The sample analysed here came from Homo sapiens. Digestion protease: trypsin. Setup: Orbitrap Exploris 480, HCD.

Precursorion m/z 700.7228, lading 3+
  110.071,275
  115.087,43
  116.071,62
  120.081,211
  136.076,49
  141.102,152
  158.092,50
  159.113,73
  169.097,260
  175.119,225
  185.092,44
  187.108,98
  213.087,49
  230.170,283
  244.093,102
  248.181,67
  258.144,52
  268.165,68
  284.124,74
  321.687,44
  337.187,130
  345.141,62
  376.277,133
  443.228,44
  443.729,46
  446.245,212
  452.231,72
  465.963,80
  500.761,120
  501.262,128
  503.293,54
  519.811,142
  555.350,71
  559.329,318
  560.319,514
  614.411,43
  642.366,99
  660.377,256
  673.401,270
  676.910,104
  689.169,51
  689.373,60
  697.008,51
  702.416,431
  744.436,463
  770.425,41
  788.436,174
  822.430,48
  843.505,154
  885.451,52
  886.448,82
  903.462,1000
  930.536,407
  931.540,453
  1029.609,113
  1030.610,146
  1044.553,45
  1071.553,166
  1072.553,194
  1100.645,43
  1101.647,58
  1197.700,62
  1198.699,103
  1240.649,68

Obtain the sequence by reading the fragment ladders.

Neutral precursor mass: 2099.147 Da, from m/z 700.7228 at charge 3+.

From the C-terminus, the y series, with water plus one proton (19.018) as its origin:
y1 175.119: +156.101 = R
y(n) 503.293: +328.174 = a gap that this step does not resolve
y(n) 560.319: +57.026 = G
y(n) 673.401: +113.082 = L/I
y(n) 744.436: +71.035 = A
y(n) 843.505: +99.069 = V
y(n) 930.536: +87.031 = S
y(n) 1029.609: +99.073 = V
y(n) 1100.645: +71.036 = A
y(n) 1197.700: +97.055 = P
Step from the last y ion to MH+: 902.45 = a gap that this step does not resolve

b series, N-terminal end first, starting from the mass of a proton (1.007):
b2 446.245: +445.238 = maybe D + T, or E + S, after taking off the terminal +229.16; order not shown
b3 559.329: +113.084 = L/I
b4 660.377: +101.048 = T
b5 788.436: +128.059 = Q
b6 903.462: +115.026 = D
b8 1071.553: +168.091 = maybe A + P; order not shown

Combined: [445.238 Da]LTQDPAVSVALG[328.174 Da]R. These steps give only the mass of each gap. Mass does not tell L from I, so L stands for either.

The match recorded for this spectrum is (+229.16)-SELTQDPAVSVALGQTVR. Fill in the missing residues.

(+229.16)-SE accounts for the 445.238 gap (calc. 445.238).
QTV accounts for the 328.174 gap (calc. 328.175).
Calculated mass 2099.143 Da; observed 2099.147 Da.

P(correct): 0.99
Labelled peaks: 175.119 -> y1, 503.293 -> y4, 560.319 -> y5, 673.401 -> y6, 744.436 -> y7, 843.505 -> y8, 930.536 -> y9, 1029.609 -> y10, 1100.645 -> y11, 1197.700 -> y12, 446.245 -> b2, 559.329 -> b3, 660.377 -> b4, 788.436 -> b5, 903.462 -> b6, 1071.553 -> b8, 158.092 -> y1-NH3, 642.366 -> b4-H2O, 770.425 -> b5-H2O, 885.451 -> b6-H2O, 141.102 -> internal PA-CO, 159.113 -> internal VS-CO, 169.097 -> internal PA, 185.092 -> internal DP-CO, 187.108 -> internal VS, 213.087 -> internal DP, 244.093 -> internal QD, 258.144 -> internal AVS, 268.165 -> internal PAV, 284.124 -> internal DPA, 345.141 -> internal TQD, 230.170 -> cleaved tag, 931.540 -> y9 iso1, 1030.610 -> y10 iso1, 1072.553 -> b8 iso1, 1101.647 -> y11 iso1